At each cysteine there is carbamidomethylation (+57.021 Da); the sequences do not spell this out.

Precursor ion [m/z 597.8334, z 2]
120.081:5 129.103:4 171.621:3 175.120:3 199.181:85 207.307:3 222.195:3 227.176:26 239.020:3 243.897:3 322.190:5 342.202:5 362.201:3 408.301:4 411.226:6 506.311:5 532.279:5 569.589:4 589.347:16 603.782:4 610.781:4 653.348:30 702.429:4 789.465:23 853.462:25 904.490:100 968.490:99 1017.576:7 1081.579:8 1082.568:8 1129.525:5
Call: IIDSIM(ox)ALFR, secure, 99%
Monoisotopic mass: 1193.6478 Da; Explained intensity: 90%; Bonds covered: 7 of 9; Source protein: Meiotic recombination protein DMC1/LIM15 homolog (DMC1, Q14565); Taxon: Homo sapiens; Residues the ladder does not order: S4-I5, A7-L8
Assignments:
120.081 5 immonium F
129.103 4 ?
171.621 3 ?
175.120 3 y1
199.181 85 a2
207.307 3 ?
222.195 3 ?
227.176 26 b2
239.020 3 ?
243.897 3 ?
322.190 5 y2
342.202 5 b3
362.201 3 ?
408.301 4 ?
411.226 6 b4-H2O
506.311 5 y4
532.279 5 y9-H2O++
569.589 4 ?
589.347 16 y5-CH4SO
603.782 4 ?
610.781 4 ?
653.348 30 y5
702.429 4 y6-CH4SO
789.465 23 y7-CH4SO
853.462 25 y7
904.490 100 y8-CH4SO
968.490 99 y8
1017.576 7 y9-CH4SO
1081.579 8 y9
1082.568 8 ?
1129.525 5 ?

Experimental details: The sample originates from Homo sapiens. Fragmentation was done with HCD.